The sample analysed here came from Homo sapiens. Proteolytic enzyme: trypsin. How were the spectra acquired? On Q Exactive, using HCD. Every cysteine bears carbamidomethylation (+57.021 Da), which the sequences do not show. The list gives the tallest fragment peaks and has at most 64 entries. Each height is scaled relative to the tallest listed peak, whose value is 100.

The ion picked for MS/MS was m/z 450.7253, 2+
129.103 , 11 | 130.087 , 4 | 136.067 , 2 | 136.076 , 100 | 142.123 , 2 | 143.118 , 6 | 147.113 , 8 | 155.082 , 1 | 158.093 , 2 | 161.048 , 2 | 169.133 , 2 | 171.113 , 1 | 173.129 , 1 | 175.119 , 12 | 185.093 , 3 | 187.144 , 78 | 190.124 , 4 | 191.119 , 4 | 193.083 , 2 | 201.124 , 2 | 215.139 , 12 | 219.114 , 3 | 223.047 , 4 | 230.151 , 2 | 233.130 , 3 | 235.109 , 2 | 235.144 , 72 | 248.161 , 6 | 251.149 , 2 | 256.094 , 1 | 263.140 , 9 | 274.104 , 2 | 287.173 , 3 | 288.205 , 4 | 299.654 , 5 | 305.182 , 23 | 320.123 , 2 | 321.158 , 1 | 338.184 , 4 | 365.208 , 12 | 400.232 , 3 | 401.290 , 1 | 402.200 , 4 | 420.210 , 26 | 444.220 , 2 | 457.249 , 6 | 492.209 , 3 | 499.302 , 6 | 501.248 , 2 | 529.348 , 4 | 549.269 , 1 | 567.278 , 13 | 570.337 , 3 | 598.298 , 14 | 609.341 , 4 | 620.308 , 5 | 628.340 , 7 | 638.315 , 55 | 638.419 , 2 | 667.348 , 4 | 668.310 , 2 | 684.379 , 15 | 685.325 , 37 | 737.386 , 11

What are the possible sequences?
YVAFN[Deamidated]GTK
P(correct): 99%

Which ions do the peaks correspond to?
mz,ion
129.103,y1-H2O
130.087,y1-NH3
136.076,imm Y
143.118,int. VA-CO
147.113,y1
171.113,int. VA
191.119,int. AF-CO
219.114,int. AF
230.151,y2-H2O
235.144,a2
248.161,y2
256.094,int. N[Deamidated]GT-H2O
263.140,b2
274.104,int. N[Deamidated]GT
287.173,y3-H2O
305.182,y3
320.123,int. FN[Deamidated]G
402.200,y4-H2O
420.210,y4
549.269,y5-H2O
567.278,y5
620.308,y6-H2O
638.315,y6
737.386,y7